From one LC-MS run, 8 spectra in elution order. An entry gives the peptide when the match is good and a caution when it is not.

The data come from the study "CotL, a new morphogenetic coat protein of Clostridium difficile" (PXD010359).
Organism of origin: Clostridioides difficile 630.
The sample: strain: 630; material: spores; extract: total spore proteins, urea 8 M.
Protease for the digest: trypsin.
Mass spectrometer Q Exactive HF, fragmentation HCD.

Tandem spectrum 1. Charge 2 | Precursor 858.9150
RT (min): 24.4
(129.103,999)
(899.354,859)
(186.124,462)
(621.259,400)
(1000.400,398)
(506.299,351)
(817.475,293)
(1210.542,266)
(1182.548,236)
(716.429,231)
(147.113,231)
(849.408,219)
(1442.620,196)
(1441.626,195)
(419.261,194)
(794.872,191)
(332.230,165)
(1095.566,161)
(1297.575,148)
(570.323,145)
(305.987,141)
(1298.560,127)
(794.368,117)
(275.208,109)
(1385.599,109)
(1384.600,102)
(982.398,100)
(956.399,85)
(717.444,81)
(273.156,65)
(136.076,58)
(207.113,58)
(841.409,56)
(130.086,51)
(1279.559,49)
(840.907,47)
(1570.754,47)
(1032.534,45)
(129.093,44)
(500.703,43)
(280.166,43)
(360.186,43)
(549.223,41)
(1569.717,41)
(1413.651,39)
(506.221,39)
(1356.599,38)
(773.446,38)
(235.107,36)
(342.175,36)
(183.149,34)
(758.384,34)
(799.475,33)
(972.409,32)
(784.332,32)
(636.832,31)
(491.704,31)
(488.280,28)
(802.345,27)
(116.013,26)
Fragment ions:
- 129.103: y1-H2O+
- 130.086: y1-NH3+
- 136.076: immonium Y
- 147.113: y1+
- 186.124: int GK
- 207.113: a2+
- 235.107: b2+
- 273.156: int SGK
- 275.208: y2+
- 332.230: y3+
- 360.186: int SSGK
- 419.261: y4+
- 488.280: y5-H2O+
- 491.704: b8-H2O++
- 500.703: b8++
- 506.299: y5+
- 549.223: b9++
- 570.323: int PISSGK
- 621.259: b5+
- 716.429: y7+
- 784.332: b6+
- 799.475: y8-H2O+
- 817.475: y8+
- 849.408: prec-H2O++
- 899.354: b7+
- 972.409: a8+
- 982.398: b8-H2O+
- 1000.400: b8+
- 1095.566: y10+
- 1182.548: a10+
- 1210.542: b10+
- 1279.559: b11-H2O+
- 1297.575: b11+
- 1356.599: a12+
- 1384.600: b12+
- 1385.599: b12+ 13C
- 1441.626: b13+
- 1442.620: b13+ 13C
- 1569.717: b14+
Candidates, best first: {"AYRDDYDTPISSGKK selected as M+1": "99%"}
Chemical formula: C74H114N20O27
Order taken from the database: A1-Y2, R3-D5

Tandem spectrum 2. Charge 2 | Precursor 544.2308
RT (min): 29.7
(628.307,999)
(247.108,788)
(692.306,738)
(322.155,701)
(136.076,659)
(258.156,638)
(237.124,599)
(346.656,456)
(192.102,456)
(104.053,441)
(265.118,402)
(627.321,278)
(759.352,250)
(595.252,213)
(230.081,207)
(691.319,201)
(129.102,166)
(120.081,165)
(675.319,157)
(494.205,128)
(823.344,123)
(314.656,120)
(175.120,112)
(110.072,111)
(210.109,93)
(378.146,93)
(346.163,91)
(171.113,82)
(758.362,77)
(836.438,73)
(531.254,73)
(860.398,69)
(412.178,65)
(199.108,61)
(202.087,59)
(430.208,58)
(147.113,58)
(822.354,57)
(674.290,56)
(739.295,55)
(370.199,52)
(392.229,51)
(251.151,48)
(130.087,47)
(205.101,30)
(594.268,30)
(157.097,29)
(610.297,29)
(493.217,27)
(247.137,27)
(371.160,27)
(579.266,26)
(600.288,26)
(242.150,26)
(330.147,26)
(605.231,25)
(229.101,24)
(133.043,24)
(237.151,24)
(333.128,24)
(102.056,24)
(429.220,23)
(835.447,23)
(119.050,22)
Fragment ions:
- 104.053: immonium M
- 136.076: immonium Y
- 171.113: int PT-CO
- 175.120: y1+
- 199.108: int PT
- 229.101: int MP
- 237.124: a2+
- 247.108: b2-H2O+
- 258.156: y2-CH4SO+
- 265.118: b2+
- 314.656: y6-CH4SO++
- 322.155: y2+
- 330.147: int TMP
- 346.656: y6++
- 371.160: int PTGN[Deamidated]
- 378.146: b3-H2O+
- 412.178: y7++
- 430.208: y4-CH4SO+
- 493.217: b4+
- 494.205: y4+
- 531.254: y5-CH4SO+
- 594.268: b5+
- 595.252: y5+
- 628.307: y6-CH4SO+
- 674.290: y6-H2O+
- 692.306: y6+
- 759.352: y7-CH4SO+
- 823.344: y7+
- 860.398: y8-CH4SO+
Candidates, best first: {"YTMPTGN[Deamidated]M[Oxidation]R": "99%"}
Chemical formula: C44H70N12O16S2
Order taken from the database: Y1-T2, G6-N7

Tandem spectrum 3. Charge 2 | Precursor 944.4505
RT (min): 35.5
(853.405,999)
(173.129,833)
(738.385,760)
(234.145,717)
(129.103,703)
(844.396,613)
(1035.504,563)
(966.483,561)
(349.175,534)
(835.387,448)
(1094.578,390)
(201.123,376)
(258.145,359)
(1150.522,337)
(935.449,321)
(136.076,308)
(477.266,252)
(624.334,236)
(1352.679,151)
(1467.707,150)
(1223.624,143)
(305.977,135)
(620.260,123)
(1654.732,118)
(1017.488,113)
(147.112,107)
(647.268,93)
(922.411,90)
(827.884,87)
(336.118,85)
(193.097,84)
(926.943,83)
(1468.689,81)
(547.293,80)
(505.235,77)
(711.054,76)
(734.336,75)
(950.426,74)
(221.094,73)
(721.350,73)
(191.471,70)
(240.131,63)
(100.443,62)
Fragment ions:
- 129.103: y1-H2O+
- 136.076: immonium Y
- 147.112: y1+
- 173.129: a2+
- 193.097: int GY-CO
- 201.123: b2+
- 221.094: int GY
- 234.145: y2+
- 240.131: b3-H2O+
- 258.145: b3+
- 336.118: int GYD
- 349.175: y3+
- 477.266: y4+
- 624.334: y5+
- 647.268: b6-H2O+
- 721.350: y6-NH3+
- 738.385: y6+
- 827.884: b14++
- 835.387: y7-H2O+
- 844.396: y14++
- 853.405: y7+
- 922.411: b8+
- 935.449: prec-H2O++
- 966.483: y8+
- 1017.488: b9-H2O+
- 1035.504: b9+
- 1094.578: y9+
- 1150.522: b10+
- 1223.624: y10+
- 1352.679: y11+
- 1467.707: y12+
- 1654.732: b14+
Candidates, best first: {"SLGYDEEKIN[Deamidated]NFKDSK": "99%"}
Chemical formula: C82H126N20O31
Order taken from the database: S1-L2

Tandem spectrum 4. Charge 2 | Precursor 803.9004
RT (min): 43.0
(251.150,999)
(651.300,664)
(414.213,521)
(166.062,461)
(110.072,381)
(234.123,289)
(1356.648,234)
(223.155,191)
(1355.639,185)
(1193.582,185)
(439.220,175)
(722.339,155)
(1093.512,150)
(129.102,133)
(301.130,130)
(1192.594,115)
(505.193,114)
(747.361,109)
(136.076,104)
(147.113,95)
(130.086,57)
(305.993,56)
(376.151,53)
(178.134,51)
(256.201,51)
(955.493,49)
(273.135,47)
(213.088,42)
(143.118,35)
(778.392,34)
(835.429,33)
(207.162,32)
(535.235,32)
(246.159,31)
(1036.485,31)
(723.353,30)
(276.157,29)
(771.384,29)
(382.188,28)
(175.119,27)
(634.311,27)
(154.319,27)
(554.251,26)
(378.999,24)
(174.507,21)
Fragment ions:
- 110.072: immonium H
- 129.102: y1-H2O+
- 130.086: y1-NH3+
- 136.076: immonium Y
- 147.113: y1+
- 213.088: int PD
- 223.155: a2+
- 251.150: b2+
- 273.135: int HY-CO
- 276.157: y2+
- 301.130: int HY
- 376.151: int PDY
- 414.213: b3+
- 439.220: y3+
- 505.193: int PDYE
- 554.251: y4+
- 651.300: y5+
- 722.339: y6+
- 771.384: b7+
- 835.429: y7+
- 955.493: b9+
- 1036.485: y9+
- 1093.512: y10+
- 1192.594: y11+
- 1355.639: y12+
- 1356.648: y12+ 13C
Candidates, best first: {"IHYVGSNLAPDYEK selected as M+1": "99%"}
Chemical formula: C73H108N18O23
Order taken from the database: I1-H2, S6-N7

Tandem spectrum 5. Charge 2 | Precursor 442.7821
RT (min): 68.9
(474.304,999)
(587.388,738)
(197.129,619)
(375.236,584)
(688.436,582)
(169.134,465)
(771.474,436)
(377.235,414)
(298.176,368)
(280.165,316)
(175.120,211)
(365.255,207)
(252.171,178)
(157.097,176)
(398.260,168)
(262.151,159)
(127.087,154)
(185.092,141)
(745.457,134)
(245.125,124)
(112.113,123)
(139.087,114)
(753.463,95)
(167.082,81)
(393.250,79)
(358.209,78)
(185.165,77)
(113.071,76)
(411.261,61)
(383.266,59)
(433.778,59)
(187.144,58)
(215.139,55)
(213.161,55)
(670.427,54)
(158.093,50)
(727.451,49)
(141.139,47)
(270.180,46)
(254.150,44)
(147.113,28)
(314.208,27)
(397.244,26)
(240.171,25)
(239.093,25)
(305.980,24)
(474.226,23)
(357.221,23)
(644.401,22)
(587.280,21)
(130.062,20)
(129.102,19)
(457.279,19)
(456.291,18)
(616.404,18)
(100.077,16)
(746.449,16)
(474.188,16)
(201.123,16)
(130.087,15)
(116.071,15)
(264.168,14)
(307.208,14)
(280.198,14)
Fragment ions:
- 112.113: a1+
- 158.093: y1-NH3+
- 169.134: a2+
- 175.120: y1+
- 185.165: int LV-CO
- 187.144: int TL-CO
- 197.129: b2+
- 201.123: int LS
- 213.161: int LV
- 215.139: int TL
- 245.125: y2-NH3+
- 262.151: y2+
- 270.180: a3+
- 280.165: b3-H2O+
- 298.176: b3+
- 314.208: int TLV
- 357.221: y3-H2O+
- 358.209: y3-NH3+
- 375.236: y3+
- 383.266: a4+
- 393.250: b4-H2O+
- 411.261: b4+
- 433.778: prec-H2O++
- 456.291: y4-H2O+
- 457.279: y4-NH3+
- 474.304: y4+
- 587.388: y5+
- 670.427: y6-H2O+
- 688.436: y6+
- 727.451: y7-H2O+
- 745.457: y7+
Candidates, best first: {"[Delta:H(2)C(2)]-LGTLVLSR": "85%"}
Order taken from the database: none

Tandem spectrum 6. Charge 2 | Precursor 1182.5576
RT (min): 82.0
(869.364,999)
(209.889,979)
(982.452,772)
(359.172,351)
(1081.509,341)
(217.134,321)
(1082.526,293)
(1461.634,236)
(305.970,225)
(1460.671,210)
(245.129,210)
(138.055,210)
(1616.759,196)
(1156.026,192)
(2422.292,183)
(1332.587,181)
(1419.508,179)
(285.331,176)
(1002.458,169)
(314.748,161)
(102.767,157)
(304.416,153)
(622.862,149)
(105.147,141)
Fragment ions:
- 359.172: int PFN
- 869.364: y9+
- 982.452: y10+
- 1081.509: y11+
- 1460.671: y14+
- 1616.759: y16+
Candidates, best first: {"SVPFNTTGVESYVIGGTSSMSDK selected as M+1": "60%"}

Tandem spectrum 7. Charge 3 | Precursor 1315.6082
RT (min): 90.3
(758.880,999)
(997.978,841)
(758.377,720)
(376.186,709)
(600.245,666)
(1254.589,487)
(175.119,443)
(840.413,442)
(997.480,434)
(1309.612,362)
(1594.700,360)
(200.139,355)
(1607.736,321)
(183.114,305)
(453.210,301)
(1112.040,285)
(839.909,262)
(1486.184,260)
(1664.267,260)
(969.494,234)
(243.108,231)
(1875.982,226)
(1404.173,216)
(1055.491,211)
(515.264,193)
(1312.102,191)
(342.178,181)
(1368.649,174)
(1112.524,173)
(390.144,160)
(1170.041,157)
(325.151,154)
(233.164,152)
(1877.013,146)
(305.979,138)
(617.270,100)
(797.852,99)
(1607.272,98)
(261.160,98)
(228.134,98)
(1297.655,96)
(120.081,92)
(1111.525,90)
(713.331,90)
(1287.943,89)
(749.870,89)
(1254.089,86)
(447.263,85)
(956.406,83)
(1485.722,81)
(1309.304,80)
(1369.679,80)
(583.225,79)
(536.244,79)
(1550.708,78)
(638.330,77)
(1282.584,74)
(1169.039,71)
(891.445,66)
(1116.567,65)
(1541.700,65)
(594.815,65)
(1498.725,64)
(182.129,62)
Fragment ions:
- 175.119: y1+
- 200.139: a2+
- 228.134: b2+
- 325.151: b3-NH3+
- 342.178: b3+
- 390.144: int NQM[Oxidation]
- 453.210: b4-NH3+
- 515.264: y4+
- 600.245: b5-NH3+
- 617.270: b5+
- 713.331: b6-NH3+
- 749.870: y15-NH3++
- 758.377: y6+
- 839.909: y16++
- 840.413: y16++ 13C
- 956.406: b8-H2O+
- 997.480: y18++
- 997.978: y18++ 13C
- 1111.525: y20++
- 1116.567: y10+
- 1169.039: y21++
- 1254.089: y23++
- 1254.589: y23++ 13C
- 1498.725: y15-NH3+
Candidates, best first: {"QVNQM[Oxidation]IN[Deamidated]EYALDGIDIDWEYPGSSASGITSRPQDR selected as M+2": "60%", "QVNQM[Oxidation]INEYALDGIDIDWEYPGSSASGITSRPQ[Deamidated]DR selected as M+2": "20%", "QVNQM[Oxidation]INEYALDGIDIDWEYPGSSASGITSRPQDR selected as M+3": "10%"}
Either deamidation, or the instrument picked a heavier isotope.

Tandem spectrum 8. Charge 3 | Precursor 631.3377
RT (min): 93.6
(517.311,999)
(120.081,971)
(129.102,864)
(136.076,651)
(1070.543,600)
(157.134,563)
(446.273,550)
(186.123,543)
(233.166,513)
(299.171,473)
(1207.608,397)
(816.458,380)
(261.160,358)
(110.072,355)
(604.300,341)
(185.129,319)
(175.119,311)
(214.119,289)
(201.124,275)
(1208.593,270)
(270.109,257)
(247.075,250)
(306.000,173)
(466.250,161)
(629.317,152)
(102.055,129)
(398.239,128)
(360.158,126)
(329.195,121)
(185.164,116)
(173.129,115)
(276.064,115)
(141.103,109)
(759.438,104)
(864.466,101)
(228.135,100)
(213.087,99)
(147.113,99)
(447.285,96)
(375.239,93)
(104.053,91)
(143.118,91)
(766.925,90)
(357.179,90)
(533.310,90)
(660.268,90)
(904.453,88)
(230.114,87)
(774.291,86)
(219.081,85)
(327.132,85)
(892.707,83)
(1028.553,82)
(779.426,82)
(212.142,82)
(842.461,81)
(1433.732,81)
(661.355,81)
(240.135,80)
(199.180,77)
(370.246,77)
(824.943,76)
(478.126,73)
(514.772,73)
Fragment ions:
- 102.055: immonium E
- 120.081: immonium F
- 175.119: y1+
- 230.114: int AAS
- 233.166: a2+
- 261.160: b2+
- 270.109: int GPN[Deamidated]
- 327.132: int GGPN[Deamidated]
- 375.239: y3+
- 446.273: y4+
- 466.250: y9++
- 514.772: y10++
- 517.311: y5+
- 759.438: y7+
- 816.458: y8+
- 864.466: b8+
- 1028.553: y10+
Candidates, best first: {"FLITQFGGPN[Deamidated]GELAASLR": "90%"}
Chemical formula: C86H134N22O26
Order taken from the database: F1-L2, I3-G8, E12-L13, S16-L17